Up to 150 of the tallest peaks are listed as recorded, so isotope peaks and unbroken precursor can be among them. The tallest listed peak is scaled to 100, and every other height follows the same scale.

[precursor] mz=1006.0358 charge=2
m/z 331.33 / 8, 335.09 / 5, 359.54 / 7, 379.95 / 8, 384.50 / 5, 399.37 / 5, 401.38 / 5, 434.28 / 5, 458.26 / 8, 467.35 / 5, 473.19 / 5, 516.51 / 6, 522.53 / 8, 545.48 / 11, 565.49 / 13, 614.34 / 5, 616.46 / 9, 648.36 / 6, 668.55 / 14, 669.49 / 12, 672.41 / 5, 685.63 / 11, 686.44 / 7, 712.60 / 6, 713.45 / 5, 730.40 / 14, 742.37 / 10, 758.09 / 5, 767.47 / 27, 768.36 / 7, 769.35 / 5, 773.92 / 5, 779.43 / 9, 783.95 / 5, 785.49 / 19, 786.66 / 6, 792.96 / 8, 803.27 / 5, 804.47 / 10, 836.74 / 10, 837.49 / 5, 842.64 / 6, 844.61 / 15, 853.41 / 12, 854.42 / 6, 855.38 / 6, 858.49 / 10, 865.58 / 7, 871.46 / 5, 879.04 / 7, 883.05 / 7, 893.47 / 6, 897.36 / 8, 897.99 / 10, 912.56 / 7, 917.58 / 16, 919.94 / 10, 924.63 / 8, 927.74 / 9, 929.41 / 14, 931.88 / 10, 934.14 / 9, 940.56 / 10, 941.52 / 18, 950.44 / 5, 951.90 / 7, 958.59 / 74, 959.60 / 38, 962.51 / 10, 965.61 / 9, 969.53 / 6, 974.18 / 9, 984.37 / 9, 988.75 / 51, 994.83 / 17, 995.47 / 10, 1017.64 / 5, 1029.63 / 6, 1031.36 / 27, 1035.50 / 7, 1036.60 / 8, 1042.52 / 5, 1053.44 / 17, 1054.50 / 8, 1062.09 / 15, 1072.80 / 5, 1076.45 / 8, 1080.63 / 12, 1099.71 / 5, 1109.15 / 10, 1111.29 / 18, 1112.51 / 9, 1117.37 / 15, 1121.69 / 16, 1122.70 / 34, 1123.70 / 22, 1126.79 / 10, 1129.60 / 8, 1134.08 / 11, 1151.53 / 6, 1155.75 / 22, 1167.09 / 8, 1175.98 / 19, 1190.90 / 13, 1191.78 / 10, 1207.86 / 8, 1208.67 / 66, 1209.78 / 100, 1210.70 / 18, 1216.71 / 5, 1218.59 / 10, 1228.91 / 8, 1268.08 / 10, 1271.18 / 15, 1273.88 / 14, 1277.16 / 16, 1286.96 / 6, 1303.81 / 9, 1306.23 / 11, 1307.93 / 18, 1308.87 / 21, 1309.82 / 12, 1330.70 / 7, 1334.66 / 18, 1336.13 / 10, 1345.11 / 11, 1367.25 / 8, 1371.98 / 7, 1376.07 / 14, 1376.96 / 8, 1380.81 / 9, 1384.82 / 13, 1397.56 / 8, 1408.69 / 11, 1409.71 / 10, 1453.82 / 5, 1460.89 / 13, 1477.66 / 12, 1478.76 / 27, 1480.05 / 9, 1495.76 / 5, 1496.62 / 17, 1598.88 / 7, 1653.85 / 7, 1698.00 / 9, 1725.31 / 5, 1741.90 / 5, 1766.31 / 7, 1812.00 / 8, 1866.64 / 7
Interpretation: VTISDSTVSYN(deam)GTAVGVIVK
Estimated confidence: 0.35
Runners-up: n/a
Measured neutral mass: 2010.057 Da
Annotated peaks: 958.59: y10 | 1208.67: y12 | 959.60: y10 iso1 | 1478.76: b15-H2O or y15-NH3 | 785.49: b8-H2O | 941.52: y10-NH3 | 1307.93: y13 | 1053.44: b10 | 1496.62: b15 | 1121.69: y11 | 668.55: y7-NH3 | 1408.69: y14 | 685.63: y7 | 940.56: y10-H2O | 1409.71: y14 iso1 | 1698.00: y17 | 1397.56: b14 | 458.26: y4 | 1054.50: b10 iso1 | 1035.50: b10-H2O | 1151.53: b11-NH3 | 401.38: b4 | 614.34: y6 | 1495.76: y15 | 803.27: b8

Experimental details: Species listed for the study: Bathymodiolus thermophilus and Bathymodiolus azoricus. Conditions of this sample: material: gill tissue. Proteins were cut into peptides with trypsin. Low-resolution MS/MS; allow 0.5 m/z on fragment masses.